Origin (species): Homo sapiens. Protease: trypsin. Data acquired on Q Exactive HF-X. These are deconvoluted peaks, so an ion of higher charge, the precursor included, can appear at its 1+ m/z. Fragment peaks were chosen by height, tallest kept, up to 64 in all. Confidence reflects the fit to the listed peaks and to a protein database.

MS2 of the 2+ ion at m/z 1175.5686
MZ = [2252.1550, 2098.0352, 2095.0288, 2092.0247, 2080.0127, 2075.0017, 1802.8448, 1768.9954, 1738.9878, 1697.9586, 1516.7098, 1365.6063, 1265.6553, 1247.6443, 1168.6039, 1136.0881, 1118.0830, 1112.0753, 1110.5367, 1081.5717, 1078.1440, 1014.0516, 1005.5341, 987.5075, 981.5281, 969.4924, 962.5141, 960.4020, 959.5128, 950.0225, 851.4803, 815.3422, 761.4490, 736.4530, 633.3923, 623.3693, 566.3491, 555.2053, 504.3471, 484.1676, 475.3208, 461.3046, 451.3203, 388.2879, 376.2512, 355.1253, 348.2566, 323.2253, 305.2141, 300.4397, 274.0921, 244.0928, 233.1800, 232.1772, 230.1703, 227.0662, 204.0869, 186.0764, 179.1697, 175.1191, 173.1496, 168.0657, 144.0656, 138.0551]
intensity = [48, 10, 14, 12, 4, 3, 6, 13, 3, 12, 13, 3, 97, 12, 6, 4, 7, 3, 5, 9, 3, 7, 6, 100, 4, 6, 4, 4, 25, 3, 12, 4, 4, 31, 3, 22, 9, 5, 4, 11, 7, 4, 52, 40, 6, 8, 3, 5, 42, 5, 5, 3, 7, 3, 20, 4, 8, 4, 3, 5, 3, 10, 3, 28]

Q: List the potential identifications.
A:
* (ac)-S(ph)DQEAK(tmtpro)PSTEDLGDK(tmtpro), 99%

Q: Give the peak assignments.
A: 227.0662 = b(2)-H3PO4 | 244.0928 = internal-DQ | 305.2141 = tag ion | 355.1253 = b(3)-H3PO4 | 451.3203 = y(1) | 484.1676 = b(4)-H3PO4 | 504.3471 = internal-AK(tmtpro) | 555.2053 = b(5)-H3PO4 | 566.3491 = y(2) | 623.3693 = y(3) | 633.3923 = internal-EAK(tmtpro) | 736.4530 = y(4) | 761.4490 = internal-QEAK(tmtpro) | 851.4803 = y(5) | 962.5141 = y(6)-H2O | 987.5075 = b(6)-H3PO4 | 1081.5717 = y(7) | 1168.6039 = y(8) | 1247.6443 = y(9)-H2O | 1265.6553 = y(9) | 1516.7098 = b(11)-H3PO4 | 1697.9586 = y(10) | 1768.9954 = y(11)